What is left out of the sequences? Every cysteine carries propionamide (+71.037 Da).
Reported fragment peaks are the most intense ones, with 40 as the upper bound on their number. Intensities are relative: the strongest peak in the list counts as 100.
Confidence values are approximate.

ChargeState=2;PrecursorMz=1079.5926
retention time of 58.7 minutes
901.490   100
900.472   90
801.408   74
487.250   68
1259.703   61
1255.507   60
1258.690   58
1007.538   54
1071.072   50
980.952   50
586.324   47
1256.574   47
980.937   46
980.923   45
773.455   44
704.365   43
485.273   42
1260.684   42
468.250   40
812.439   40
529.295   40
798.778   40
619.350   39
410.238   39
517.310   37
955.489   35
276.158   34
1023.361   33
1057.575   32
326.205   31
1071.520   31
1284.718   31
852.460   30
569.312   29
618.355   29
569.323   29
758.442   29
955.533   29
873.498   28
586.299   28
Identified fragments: none made
Best candidate: unknown

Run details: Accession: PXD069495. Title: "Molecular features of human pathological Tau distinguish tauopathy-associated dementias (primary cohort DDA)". This one is from Homo sapiens. Recorded for this sample: material: cerebral cortex; clinical group: chronic traumatic encephalopathy; extract: sarkosyl-insoluble fraction. The protease used was trypsin. Instrument of acquisition: timsTOF Pro.